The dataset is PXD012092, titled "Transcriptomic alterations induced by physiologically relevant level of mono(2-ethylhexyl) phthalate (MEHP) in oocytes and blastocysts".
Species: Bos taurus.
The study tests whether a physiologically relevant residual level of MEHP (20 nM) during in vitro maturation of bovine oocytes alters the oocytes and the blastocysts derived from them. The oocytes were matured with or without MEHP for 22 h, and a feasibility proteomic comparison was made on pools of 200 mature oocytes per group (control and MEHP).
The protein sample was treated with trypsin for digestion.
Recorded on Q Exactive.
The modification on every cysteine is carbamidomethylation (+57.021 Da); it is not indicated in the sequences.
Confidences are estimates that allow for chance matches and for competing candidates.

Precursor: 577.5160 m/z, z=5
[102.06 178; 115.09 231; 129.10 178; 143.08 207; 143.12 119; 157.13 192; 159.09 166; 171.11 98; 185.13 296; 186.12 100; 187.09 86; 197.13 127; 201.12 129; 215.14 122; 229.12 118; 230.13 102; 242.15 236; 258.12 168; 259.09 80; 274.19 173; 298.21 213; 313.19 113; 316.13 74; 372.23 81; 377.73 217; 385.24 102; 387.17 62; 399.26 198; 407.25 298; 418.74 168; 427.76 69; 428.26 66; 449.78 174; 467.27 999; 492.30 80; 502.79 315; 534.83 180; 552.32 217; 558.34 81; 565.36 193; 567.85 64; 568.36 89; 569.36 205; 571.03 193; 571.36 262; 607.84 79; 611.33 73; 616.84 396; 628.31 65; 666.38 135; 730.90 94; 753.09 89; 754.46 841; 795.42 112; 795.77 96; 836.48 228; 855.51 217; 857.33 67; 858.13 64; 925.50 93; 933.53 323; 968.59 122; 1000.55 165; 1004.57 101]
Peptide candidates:
* AAVAWEAGKPLSIEEVEVAPPKAHEVR - firm, 99%
Modifications: none
Elemental formula: C130H207N35O39
Calculated mass: 2882.5290 Da
Error: +5.0 ppm
Intensity explained: 53%
Bond coverage: 16 of 26
Protein match: Alcohol dehydrogenase class-3 (ADH5, Q3ZC42)
Location: 10-36
Measured neutral mass: 2882.544 Da
Matched peaks:
102.06	immonium E
115.09	a2
143.08	b2
143.12	int. AV-CO
159.09	immonium W
171.11	int. AV
186.12	int. GK
201.12	int. LS
229.12	int. EV
230.13	int. AW-CO
242.15	b3
258.12	int. AW
259.09	int. EE
274.19	y2
313.19	b4
316.13	int. WE
387.17	int. AWE
418.74	y7++
467.27	y8++
502.79	y9++
552.32	y10++
607.84	y11-H2O++
611.33	y5
616.84	y11++
628.31	b6
666.38	y12++
730.90	y13++
795.42	y14++
795.77	y22+++
836.48	y7
933.53	y8
1000.55	y18++
1004.57	y9